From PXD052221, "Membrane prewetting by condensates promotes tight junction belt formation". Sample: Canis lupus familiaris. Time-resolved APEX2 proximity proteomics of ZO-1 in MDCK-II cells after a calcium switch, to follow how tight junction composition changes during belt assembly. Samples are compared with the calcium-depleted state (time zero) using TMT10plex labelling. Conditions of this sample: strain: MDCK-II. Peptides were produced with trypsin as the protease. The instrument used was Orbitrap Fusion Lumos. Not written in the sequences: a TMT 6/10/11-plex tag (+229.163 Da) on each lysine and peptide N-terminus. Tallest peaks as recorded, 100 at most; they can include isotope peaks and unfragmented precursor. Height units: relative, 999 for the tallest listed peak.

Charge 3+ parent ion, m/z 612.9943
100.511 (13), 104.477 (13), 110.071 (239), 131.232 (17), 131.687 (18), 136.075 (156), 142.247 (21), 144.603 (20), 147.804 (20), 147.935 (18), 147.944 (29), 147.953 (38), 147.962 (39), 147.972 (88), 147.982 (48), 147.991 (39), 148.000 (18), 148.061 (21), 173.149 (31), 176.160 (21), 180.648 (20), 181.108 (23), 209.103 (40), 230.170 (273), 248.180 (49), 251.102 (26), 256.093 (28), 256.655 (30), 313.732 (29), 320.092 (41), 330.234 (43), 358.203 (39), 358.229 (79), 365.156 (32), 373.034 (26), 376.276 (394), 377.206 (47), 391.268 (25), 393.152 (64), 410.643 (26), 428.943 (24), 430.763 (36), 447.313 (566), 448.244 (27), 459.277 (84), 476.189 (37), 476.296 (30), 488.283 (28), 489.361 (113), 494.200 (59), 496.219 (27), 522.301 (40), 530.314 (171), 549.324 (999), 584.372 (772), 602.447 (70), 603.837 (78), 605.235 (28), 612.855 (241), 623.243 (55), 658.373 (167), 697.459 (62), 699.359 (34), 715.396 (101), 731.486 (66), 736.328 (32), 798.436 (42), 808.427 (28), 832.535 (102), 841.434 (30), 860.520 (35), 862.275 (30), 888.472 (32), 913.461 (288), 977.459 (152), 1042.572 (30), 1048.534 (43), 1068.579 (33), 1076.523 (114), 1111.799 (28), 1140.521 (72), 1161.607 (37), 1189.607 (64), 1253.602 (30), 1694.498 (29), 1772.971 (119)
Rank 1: QTAQGM[+15.9949]DYLHAK, firm
PTMs: oxidation on M6; Precursor error: +0.3 ppm; Bond coverage: 10 of 11; Precursor neutral mass: 1835.961 Da
Fragment annotation:
ion	m/z
y1	376.276
y2	447.313
y3	584.372
y4	697.459
y5	860.520
y5^2	430.763
b1	358.229
b2	459.277
b3	530.314
b4	658.373
b5	715.396
b7	977.459
b8	1140.521
b9	1253.602
b6-CH4SO	798.436
b7-CH4SO	913.461
b8-CH4SO	1076.523
b9-CH4SO	1189.607
a1	330.234
internal-HA-CO	181.108
internal-HA	209.103
internal-GM[+15.9949]D	320.092
imm. H	110.071
imm. Y	136.075
whole tag	230.170